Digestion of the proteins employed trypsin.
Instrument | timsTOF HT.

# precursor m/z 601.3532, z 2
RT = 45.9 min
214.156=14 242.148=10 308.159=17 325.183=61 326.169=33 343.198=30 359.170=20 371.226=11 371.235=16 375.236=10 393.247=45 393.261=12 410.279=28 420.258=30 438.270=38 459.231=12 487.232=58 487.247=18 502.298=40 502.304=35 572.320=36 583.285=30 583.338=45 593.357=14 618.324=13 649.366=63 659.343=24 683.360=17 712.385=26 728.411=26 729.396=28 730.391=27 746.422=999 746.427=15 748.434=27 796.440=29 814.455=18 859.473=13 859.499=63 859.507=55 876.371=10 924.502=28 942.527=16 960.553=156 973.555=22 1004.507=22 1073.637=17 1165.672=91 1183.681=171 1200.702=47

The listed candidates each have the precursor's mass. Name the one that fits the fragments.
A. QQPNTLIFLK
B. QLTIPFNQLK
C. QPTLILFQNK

Answer: B
b and y ions matched: 1 for A, 10 for B and 4 for C.

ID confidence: 99%
Fragment assignments:
| m/z | ion |
|---|---|
| 746.422 | y6 |
| 960.553 | y8 |
| 649.366 | y5 |
| 325.183 | y5 2+ |
| 487.232 | PFNQ internal |
| 859.507 | y7 |
| 502.298 | y4 |
| 438.270 | b4-H2O |
| 326.169 | b3-NH3 |
| 343.198 | b3 |
| 796.440 | b7-H2O |
| 729.396 | y6-NH3 |
| 924.502 | b8-H2O |
| 359.170 | PFN internal |
| 814.455 | b7 |
| 1073.637 | y9 |
| 214.156 | a2 |
| 371.226 | y3-NH3 |
| 242.148 | b2 |